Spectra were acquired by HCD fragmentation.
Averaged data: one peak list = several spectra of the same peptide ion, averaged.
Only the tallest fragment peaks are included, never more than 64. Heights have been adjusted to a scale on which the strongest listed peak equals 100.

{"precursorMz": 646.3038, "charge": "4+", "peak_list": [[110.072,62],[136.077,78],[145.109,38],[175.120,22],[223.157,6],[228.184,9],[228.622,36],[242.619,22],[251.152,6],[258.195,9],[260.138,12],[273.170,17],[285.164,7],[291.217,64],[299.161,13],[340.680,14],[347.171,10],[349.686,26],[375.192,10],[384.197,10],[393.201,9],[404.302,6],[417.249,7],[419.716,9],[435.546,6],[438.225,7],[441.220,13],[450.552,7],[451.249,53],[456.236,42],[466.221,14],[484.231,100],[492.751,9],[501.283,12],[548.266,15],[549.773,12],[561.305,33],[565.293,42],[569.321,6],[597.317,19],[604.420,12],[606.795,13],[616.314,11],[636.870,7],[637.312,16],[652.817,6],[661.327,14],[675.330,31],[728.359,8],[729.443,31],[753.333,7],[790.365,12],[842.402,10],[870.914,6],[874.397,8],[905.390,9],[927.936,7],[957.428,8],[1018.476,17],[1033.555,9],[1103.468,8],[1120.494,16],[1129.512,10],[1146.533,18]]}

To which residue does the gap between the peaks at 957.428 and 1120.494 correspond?
Subtraction gives 163.066, which matches the residue mass of tyrosine (Y) (163.063).

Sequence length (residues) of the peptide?
The peptide has 19 residues.

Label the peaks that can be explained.
110.072 = imm H, 136.077 = imm Y, 145.109 = cleaved tag, 223.157 = int HI-CO, 242.619 = b_3^2+, 251.152 = int HI, 260.138 = b_1, 291.217 = y_1, 299.161 = b_4^2+, 340.680 = b_5-H2O^2+, 347.171 = b_2, 349.686 = b_5^2+, 384.197 = b_6-H2O^2+, 393.201 = b_6^2+, 419.716 = b_7-H2O^2+, 450.552 = b_11^3+, 451.249 = y_2, 456.236 = a_3, 466.221 = b_3-H2O, 484.231 = b_3, 492.751 = b_8^2+, 548.266 = y_3-NH3, 549.773 = b_9^2+, 565.293 = y_3, 569.321 = a_4, 597.317 = b_4, 606.795 = b_10^2+, 675.330 = b_11^2+, 728.359 = y_4, 842.402 = y_5, 870.914 = b_14^2+, 927.936 = b_15^2+, 957.428 = y_6, 1103.468 = y_7-NH3, 1120.494 = y_7

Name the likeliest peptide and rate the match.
{"[iTRAQ4plex]-DSHITSAQNNHIYDNYNC[Carbamidomethyl]K[iTRAQ4plex]": 0.99}

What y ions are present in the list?
y1, y2, y3, y4, y5, y6 and y7.

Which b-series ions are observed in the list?
b1, b2, b3, b4, b5, b6, b8, b9, b10, b11, b14 and b15.